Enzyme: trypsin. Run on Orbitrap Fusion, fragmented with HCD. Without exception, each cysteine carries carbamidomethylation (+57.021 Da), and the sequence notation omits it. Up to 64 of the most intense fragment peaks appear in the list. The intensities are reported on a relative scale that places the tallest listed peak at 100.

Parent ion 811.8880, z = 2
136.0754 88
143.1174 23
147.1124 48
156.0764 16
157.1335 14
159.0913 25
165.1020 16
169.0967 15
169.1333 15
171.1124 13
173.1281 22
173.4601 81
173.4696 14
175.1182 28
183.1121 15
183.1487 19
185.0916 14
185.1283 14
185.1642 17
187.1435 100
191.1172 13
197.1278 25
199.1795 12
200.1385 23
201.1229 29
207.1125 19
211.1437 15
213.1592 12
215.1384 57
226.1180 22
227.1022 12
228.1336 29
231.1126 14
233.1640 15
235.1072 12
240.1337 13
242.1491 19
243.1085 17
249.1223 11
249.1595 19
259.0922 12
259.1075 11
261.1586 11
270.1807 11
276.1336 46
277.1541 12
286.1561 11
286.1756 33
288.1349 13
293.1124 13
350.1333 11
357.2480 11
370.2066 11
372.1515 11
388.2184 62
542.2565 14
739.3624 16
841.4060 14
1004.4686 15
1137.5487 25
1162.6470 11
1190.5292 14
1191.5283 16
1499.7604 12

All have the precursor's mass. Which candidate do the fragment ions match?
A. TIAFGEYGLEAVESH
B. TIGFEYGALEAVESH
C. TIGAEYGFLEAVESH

Answer: A

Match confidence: 99%
Peak assignments:
m/z 187.1435: a2
m/z 136.0754: immonium Y
m/z 215.1384: b2
m/z 276.1336: int(AFG)
m/z 286.1756: b3
m/z 197.1278: b2-18
m/z 243.1085: y2
m/z 1191.5283: y11 iso1
m/z 156.0764: y1
m/z 1004.4686: y9
m/z 542.2565: y5
m/z 841.4060: y8
m/z 1190.5292: y11
m/z 372.1515: y3
m/z 350.1333: int(GEY)